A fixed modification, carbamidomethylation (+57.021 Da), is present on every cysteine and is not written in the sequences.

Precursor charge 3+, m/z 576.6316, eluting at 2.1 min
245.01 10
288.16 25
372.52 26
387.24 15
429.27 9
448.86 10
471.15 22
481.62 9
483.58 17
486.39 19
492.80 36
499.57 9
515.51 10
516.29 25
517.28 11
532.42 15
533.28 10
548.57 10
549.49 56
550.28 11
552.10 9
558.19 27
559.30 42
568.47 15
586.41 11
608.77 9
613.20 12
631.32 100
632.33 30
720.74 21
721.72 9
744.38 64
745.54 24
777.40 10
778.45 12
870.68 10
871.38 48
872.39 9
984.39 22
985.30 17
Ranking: {"[Acetyl]-EEAVVWDILDEVIR": "high, 85%"}
Modifications: acetylation on the N-terminus; Mass error: -2.8 ppm; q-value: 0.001
Annotation:
- y2, 288.16
- y3, 387.24
- y7 2+, 429.27
- b4, 471.15
- b8 2+, 492.80
- y4, 516.29
- y4 isotope, 517.28
- b9 2+, 549.49
- y5, 631.32
- y5 isotope, 632.33
- b12 2+, 720.74
- y6, 744.38
- y6 isotope, 745.54
- b13 2+, 777.40
- b7, 871.38
- b7 isotope, 872.39
- b8, 984.39
- b8 isotope, 985.30

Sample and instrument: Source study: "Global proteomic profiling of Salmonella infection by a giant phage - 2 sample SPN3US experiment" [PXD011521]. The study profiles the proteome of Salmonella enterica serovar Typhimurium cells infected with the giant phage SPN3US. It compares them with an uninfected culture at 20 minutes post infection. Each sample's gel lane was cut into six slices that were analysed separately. Digest: trypsin. The instrument in this experiment was LTQ Orbitrap Velos. Expect fragment mass errors of up to 0.5 m/z.